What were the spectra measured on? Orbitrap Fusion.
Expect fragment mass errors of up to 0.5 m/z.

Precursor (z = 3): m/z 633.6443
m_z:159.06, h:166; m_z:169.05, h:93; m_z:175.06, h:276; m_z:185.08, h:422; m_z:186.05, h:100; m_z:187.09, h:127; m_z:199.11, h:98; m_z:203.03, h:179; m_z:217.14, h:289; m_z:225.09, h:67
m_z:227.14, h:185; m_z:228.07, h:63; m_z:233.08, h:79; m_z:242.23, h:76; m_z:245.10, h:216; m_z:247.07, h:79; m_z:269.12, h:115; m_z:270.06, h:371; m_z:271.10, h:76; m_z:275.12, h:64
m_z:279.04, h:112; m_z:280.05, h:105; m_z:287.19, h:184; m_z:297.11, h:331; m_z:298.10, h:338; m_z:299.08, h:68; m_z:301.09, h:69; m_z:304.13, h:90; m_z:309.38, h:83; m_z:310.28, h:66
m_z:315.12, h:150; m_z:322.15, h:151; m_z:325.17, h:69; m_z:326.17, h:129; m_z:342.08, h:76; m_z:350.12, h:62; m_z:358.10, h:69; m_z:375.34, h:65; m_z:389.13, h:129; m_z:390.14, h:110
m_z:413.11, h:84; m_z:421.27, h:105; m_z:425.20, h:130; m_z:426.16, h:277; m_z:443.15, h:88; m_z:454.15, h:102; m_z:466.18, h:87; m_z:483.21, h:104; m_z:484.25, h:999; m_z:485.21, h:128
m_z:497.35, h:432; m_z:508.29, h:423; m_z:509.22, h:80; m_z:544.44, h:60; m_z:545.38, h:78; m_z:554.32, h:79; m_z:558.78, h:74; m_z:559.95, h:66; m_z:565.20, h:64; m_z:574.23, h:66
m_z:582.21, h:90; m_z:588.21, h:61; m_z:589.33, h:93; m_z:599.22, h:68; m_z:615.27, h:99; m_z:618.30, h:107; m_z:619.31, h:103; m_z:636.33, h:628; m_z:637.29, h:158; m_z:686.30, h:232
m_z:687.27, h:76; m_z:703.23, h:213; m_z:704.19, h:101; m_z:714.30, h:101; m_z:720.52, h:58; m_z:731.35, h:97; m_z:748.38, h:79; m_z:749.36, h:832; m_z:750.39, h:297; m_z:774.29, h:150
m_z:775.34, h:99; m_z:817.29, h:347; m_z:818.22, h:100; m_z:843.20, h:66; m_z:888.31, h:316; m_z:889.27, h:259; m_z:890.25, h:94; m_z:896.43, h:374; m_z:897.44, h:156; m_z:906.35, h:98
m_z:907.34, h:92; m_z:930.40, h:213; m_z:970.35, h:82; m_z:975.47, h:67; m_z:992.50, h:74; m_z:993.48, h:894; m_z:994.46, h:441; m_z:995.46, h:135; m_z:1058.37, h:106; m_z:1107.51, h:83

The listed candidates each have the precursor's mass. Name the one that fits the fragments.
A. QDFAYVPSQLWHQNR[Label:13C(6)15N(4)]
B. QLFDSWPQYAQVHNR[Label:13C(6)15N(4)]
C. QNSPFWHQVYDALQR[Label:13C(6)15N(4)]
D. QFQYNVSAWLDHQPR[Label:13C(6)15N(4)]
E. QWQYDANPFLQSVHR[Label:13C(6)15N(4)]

Answer E: QWQYDANPFLQSVHR[Label:13C(6)15N(4)]. Series b and y, matched ions: 5 for A, 5 for B, 6 for C, 4 for D and 16 for E.

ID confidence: 0.99
Peak assignments:
185.08 y1
322.15 y2
421.27 y3
508.29 y4
636.33 y5
749.36 y6
375.34 y6++
896.43 y7
993.48 y8
497.35 y8++
1107.51 y9
554.32 y9++
315.12 b2
443.15 b3
906.35 b7
454.15 b7++
304.13 y2-H2O
618.30 y5-H2O
545.38 y9-H2O++
297.11 b2-H2O
298.10 b2-NH3
588.21 b4-H2O
703.23 b5-H2O
774.29 b6-H2O
888.31 b7-H2O
287.19 a2
159.06 immonium W
509.22 y4 M+1
637.29 y5 M+1
750.39 y6 M+1
897.44 y7 M+1
994.46 y8 M+1